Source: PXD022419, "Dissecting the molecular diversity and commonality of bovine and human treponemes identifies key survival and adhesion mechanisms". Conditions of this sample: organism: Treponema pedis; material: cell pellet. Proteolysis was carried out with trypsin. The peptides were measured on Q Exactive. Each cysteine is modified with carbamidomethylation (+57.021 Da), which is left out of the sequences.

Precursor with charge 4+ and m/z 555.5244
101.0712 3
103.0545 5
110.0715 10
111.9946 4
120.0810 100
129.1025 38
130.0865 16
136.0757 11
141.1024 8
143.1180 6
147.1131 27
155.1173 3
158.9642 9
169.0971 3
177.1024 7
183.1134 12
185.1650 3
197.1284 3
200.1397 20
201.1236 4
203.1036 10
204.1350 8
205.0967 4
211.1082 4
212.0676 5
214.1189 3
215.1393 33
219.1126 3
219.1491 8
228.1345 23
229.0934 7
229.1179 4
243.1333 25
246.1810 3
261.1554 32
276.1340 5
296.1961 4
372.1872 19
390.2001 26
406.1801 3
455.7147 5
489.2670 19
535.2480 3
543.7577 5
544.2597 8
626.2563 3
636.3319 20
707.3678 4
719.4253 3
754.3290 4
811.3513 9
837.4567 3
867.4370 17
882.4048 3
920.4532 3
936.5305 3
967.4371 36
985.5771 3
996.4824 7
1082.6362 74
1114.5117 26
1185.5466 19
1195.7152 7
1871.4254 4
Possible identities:
* KHCEAQGVGFAVNNAFVEGGK (very strong, 99%)
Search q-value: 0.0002
From protein: Formate--tetrahydrofolate ligase (fhs, S6A2T9)
Residues: 353-373
Residues whose order the peaks leave open: K1-Q6, V12-N14
Assignments:
101.0712 3 immonium Q
103.0545 5 n/a
110.0715 10 immonium H
111.9946 4 n/a
120.0810 100 immonium F
129.1025 38 y1-H2O
130.0865 16 y1-NH3
136.0757 11 n/a
141.1024 8 n/a
143.1180 6 n/a
147.1131 27 y1
155.1173 3 n/a
158.9642 9 n/a
169.0971 3 n/a
177.1024 7 internal GF-CO
183.1134 12 n/a
185.1650 3 n/a
197.1284 3 n/a
200.1397 20 n/a
201.1236 4 internal VE-CO
203.1036 10 n/a
204.1350 8 y2
205.0967 4 internal GF
211.1082 4 internal VE-H2O
212.0676 5 n/a
214.1189 3 internal VN
215.1393 33 n/a
219.1126 3 internal FA
219.1491 8 n/a
228.1345 23 n/a
229.0934 7 internal NN
229.1179 4 internal VE
243.1333 25 n/a
246.1810 3 n/a
261.1554 32 y3
276.1340 5 internal GFA
296.1961 4 n/a
372.1872 19 y4-H2O
390.2001 26 y4
406.1801 3 b7²⁺
455.7147 5 b8²⁺
489.2670 19 y5
535.2480 3 n/a
543.7577 5 n/a
544.2597 8 n/a
626.2563 3 n/a
636.3319 20 y6
707.3678 4 y7
719.4253 3 n/a
754.3290 4 b6
811.3513 9 b7
837.4567 3 n/a
867.4370 17 n/a
882.4048 3 n/a
920.4532 3 n/a
936.5305 3 n/a
967.4371 36 b9
985.5771 3 n/a
996.4824 7 n/a
1082.6362 74 n/a
1114.5117 26 b10
1185.5466 19 b11
1195.7152 7 n/a
1871.4254 4 n/a